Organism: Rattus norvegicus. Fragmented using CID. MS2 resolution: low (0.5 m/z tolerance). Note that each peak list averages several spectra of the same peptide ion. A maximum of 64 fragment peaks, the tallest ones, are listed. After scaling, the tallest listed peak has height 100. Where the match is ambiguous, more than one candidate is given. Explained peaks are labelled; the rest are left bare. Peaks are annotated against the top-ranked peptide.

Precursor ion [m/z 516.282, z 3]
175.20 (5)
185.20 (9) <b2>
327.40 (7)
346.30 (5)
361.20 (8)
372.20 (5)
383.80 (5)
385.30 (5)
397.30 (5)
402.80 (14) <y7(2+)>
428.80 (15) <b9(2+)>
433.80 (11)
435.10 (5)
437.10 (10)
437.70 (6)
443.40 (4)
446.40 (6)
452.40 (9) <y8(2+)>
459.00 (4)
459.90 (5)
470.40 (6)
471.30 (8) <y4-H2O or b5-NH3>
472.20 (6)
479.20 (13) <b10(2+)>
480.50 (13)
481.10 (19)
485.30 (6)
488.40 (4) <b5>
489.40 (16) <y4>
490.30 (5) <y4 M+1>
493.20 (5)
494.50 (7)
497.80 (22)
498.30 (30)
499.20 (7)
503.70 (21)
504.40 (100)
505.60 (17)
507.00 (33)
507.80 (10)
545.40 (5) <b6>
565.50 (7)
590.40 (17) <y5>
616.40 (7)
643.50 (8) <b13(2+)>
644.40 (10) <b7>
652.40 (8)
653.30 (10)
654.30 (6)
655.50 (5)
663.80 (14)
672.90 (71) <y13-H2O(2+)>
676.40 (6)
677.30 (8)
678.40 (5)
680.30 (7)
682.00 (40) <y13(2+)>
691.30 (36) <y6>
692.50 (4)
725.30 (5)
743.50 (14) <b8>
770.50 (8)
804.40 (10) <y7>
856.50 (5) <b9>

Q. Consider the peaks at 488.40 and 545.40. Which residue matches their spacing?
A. Here the gap is 57.00, a match for glycine (G) with its residue mass of 57.02.

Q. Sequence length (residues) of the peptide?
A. It has 15 residues.

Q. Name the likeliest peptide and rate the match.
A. AISESGVVLTTNLDK (0.99)